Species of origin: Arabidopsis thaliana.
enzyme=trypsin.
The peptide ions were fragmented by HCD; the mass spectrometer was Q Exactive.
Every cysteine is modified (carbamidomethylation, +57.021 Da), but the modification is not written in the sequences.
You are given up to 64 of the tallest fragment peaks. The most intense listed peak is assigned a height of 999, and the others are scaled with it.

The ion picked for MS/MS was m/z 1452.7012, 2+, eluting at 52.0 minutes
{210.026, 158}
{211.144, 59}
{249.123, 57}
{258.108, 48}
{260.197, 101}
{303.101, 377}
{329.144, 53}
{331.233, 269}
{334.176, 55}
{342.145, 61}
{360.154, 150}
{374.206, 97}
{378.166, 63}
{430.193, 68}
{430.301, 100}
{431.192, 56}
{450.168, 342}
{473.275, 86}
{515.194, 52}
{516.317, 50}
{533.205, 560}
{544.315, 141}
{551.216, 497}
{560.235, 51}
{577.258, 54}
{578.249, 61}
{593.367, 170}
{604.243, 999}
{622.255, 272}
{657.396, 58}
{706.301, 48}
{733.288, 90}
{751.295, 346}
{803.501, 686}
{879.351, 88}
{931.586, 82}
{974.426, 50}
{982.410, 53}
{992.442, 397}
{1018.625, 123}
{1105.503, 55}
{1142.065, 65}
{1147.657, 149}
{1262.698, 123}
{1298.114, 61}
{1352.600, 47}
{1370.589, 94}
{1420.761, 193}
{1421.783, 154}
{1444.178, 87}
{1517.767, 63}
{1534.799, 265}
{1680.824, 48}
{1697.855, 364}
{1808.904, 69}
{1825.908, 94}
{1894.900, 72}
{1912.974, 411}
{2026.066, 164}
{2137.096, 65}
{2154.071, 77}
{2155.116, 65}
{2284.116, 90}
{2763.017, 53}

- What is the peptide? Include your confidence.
  - (+42.01)-MEFTAEQLSQYNGTDESKPIYVAIK | 99%

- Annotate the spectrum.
  y2 +IK: 260.20
y3 +A: 331.23
y4 +V: 430.30
y5 +Y: 593.37
y7 +PI: 803.50
y8 +K: 931.59
y9 +S: 1018.63
y10 +E: 1147.66
y11 +D: 1262.70
y13 +GT: 1420.76
y14 +N: 1534.80
y15 +Y: 1697.86
y16 +Q: 1825.91
y17 +S: 1912.97
y18 +L: 2026.07
y19 +Q: 2154.07
y20 2+ +E: 1142.07
b2 +(+42.01)-ME: 303.10
b3 +F: 450.17
b4 +T: 551.22
b5 +A: 622.26
b6 +E: 751.30
b7 +Q: 879.35
b8 +L: 992.44
b11 +SQY: 1370.59
y14-NH3: 1517.77
y15-NH3: 1680.82
y16-NH3: 1808.90
y19-NH3: 2137.10
b4-H2O: 533.21
b5-H2O: 604.24
b6-H2O: 733.29
b8-H2O: 974.43
b11-H2O: 1352.60
parent-NH3 2+: 1444.18
internal PI: 211.14
internal FT: 249.12
internal EQ: 258.11
internal AEQ: 329.14
internal YVA: 334.18
internal EFT-H2O: 360.15
internal PIY: 374.21
internal EFT: 378.17
internal TAEQ: 430.19
internal PIYV: 473.28
internal PIYVA: 544.32
internal PIYVAI: 657.40

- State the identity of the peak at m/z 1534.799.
  m/z 1534.799 is identified as y14, representing the last 14 residues (NGTDESKPIYVAIK), charge 1+.

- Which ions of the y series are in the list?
  y2, y3, y4, y5, y7, y8, y9, y10, y11, y13, y14, y15, y16, y17, y18, y19 and y20.